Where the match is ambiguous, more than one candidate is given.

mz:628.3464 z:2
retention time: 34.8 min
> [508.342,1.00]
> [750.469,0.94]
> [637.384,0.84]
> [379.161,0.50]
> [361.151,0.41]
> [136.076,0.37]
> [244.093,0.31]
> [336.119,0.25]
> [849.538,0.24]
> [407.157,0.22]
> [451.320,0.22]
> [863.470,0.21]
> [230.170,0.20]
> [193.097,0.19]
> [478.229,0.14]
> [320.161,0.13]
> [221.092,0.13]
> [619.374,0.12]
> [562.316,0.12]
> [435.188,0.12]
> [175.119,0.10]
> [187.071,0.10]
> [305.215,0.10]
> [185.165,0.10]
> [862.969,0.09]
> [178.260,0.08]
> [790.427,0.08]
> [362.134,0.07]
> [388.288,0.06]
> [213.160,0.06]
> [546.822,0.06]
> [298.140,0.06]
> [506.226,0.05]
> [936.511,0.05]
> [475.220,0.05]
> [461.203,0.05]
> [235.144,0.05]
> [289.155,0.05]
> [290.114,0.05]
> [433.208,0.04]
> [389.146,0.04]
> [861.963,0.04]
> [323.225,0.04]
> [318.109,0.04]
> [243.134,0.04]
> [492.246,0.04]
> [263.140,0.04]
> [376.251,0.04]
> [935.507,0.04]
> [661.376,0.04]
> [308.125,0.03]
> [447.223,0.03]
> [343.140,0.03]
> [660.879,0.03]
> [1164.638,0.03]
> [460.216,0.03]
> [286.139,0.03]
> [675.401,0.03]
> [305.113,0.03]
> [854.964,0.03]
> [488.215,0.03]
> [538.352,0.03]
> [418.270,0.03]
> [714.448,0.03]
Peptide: ADGYVLEGK(tmtpro) [99%]
Modified residues: a TMTpro tag on K9 | Elemental formula: C50[13C]7H91N11[15N]2O18 | Monoisotopic mass: 1254.6781 Da | Precursor error: +0.2 ppm | Share of listed intensity explained: 72% | Bonds covered: 7 of 8 | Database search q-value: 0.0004 | From protein: Small ribosomal subunit protein eS8 (Rps8, P62242) | Precursor neutral mass: 1254.678 Da | Residues whose order the peaks leave open: A1-D2
Peak assignments: 136.076 (imm Y), 185.165 (int(VL-28)), 187.071 (b2), 193.097 (int(GY-28)), 213.160 (int(VL)), 221.092 (int(GY)), 235.144 (int(YV-28)), 243.134 (int(LE)), 244.093 (b3), 263.140 (int(YV)), 305.215 (tag ion), 320.161 (int(GYV)), 336.119 (int(DGY)), 379.161 (a4), 389.146 (b4-18), 407.157 (b4), 435.188 (int(DGYV)), 451.320 (y1), 478.229 (a5), 488.215 (b5-18), 506.226 (b5), 508.342 (y2), 619.374 (y3-18), 637.384 (y3), 750.469 (y4), 849.538 (y5)

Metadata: organism=Mus musculus. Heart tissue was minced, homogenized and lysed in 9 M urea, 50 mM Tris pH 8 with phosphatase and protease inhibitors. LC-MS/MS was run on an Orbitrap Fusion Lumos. Proteolysis: trypsin. MS instrument: Orbitrap Fusion Lumos | fragmentation: HCD.